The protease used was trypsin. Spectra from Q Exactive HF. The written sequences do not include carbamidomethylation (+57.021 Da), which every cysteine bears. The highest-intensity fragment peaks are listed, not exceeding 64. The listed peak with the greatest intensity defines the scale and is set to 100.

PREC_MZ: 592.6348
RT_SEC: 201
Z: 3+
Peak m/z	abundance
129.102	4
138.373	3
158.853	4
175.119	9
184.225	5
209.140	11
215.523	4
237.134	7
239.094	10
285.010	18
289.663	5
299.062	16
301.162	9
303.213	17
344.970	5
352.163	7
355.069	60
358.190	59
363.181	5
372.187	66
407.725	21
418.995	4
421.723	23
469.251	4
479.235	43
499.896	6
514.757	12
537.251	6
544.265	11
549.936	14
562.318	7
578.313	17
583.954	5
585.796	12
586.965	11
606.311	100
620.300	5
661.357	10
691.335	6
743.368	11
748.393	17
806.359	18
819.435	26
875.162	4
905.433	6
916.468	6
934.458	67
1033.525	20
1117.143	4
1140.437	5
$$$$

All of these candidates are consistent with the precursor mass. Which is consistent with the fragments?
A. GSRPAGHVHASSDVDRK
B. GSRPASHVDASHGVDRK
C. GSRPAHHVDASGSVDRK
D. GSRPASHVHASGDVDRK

Candidate C: GSRPAHHVDASGSVDRK. In terms of matched b and y ions, the counts are 3 for A, 3 for B, 15 for C and 4 for D.

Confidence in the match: 99%
Fragment matches: y2 = 303.213 | y6 = 661.357 | y7 = 748.393 | y8 = 819.435 | y9 = 934.458 | y10 = 1033.525 | y11 2+ = 585.796 | b3 = 301.162 | b5 = 469.251 | b6 = 606.311 | b7 = 743.368 | b7 2+ = 372.187 | b8 2+ = 421.723 | b9 2+ = 479.235 | b10 2+ = 514.757 | y1-H2O = 129.102 | b7-H2O 2+ = 363.181 | a6 = 578.313 | HV-CO internal = 209.140 | HV internal = 237.134 | HVD internal = 352.163